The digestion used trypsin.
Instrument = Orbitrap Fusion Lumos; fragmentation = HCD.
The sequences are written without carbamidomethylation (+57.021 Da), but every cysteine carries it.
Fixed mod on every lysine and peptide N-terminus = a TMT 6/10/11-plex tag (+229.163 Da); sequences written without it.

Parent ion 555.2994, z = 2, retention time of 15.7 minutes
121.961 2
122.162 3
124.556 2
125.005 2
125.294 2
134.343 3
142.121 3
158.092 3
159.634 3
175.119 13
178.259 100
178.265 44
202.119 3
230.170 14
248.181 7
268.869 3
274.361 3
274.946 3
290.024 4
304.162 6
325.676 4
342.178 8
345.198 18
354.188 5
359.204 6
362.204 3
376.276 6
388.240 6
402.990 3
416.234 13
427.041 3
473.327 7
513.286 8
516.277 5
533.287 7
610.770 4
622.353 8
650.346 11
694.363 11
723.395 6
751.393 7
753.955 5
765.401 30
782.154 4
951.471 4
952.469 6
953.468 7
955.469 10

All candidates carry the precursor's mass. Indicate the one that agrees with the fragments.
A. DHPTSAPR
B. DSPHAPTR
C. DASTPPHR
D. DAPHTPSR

Pick D, DAPHTPSR. The b and y ion matches total 3 for A, 3 for B, 5 for C and 10 for D.

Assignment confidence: 0.99
Assigned peaks:
y(1)-NH3	158.09
y(1)	175.12
whole tag	230.17
b(4)++	325.68
y(3)-NH3	342.18
b(1)	345.20
y(3)	359.20
a(2)	388.24
b(2)	416.23
b(3)	513.29
a(4)	622.35
b(4)	650.35
y(6)	694.36
a(5)	723.40
b(5)	751.39
y(7)	765.40